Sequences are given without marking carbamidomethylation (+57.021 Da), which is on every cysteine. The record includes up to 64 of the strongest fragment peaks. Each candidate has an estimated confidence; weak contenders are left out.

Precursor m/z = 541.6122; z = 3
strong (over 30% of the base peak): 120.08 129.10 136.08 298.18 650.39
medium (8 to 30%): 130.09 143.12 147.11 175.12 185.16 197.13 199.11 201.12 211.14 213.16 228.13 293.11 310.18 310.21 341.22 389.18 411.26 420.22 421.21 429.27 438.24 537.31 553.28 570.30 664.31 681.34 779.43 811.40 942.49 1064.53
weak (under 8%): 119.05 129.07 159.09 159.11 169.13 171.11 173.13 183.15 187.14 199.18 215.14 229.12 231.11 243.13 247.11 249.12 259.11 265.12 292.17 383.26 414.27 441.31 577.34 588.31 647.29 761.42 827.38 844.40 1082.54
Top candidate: KYNFQYELVQYK
Confidence in the match: 99%
PTMs: none | Chemical formula: C78H111N17O21 | Calculated mass: 1621.8140 Da | Explained intensity: 61% | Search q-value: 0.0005 | Protein: UDP-glucose:glycoprotein glucosyltransferase 1 (Uggt1, Q6P5E4) | Protein positions: 1309-1320 | Taxon: Mus musculus
Identified fragments: 147.11 y1, 310.18 y2, 438.24 y3, 537.31 y4, 650.39 y5, 779.43 y6, 942.49 y7, 292.17 b2, 553.28 b4, 681.34 b5, 844.40 b6, 129.10 y1-H2O, 130.09 y1-NH3, 420.22 y3-H2O, 421.21 y3-NH3, 761.42 y6-H2O, 389.18 b3-NH3, 664.31 b5-NH3, 185.16 LV-CO internal, 213.16 LV internal, 215.14 EL-CO internal, 228.13 VQ internal, 243.13 EL internal, 265.12 YE-CO internal, 293.11 YE internal, 341.22 LVQ internal, 120.08 immonium F, 136.08 immonium Y

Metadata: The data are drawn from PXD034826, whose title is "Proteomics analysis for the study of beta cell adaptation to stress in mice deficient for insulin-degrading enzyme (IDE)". Sample source (organism): Mus musculus. Sample conditions: strain: NOD; material: pancreatic islets. The proteins underwent trypsin digestion. Data acquired on timsTOF. Fragment m/z values are singly charged equivalents where a charge could be assigned, and as recorded otherwise.